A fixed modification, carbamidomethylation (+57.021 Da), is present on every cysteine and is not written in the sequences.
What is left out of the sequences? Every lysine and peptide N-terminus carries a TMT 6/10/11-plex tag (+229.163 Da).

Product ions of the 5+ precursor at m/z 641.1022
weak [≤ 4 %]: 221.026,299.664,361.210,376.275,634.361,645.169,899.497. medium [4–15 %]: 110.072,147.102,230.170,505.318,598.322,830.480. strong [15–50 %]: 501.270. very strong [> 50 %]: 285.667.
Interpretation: MAS[+79.9663]PPPSGPPSAAHTPFHQS[+79.9663]PVEEK (70%); alternatively MAS[+79.9663]PPPSGPPSAAHT[+79.9663]PFHQSPVEEK (10%)
Same sequence; the site is what is uncertain.
Precursor neutral mass: 3200.475 Da
Labelled peaks for the first candidate: 501.27: b3-H3PO4 | 830.48: y5 | 110.07: imm(H) | 598.32: b4-H3PO4 | 230.17: whole tag | 505.32: y2 | 634.36: y3 | 899.50: y6-H3PO4 | 361.21: b1 | 376.28: y1

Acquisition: organism=Mus musculus. Recorded for this sample: method: TMT labelled, phosphopeptide enrichment, LC-MS/MS. For digestion, trypsin was used. Fragmentation method: HCD.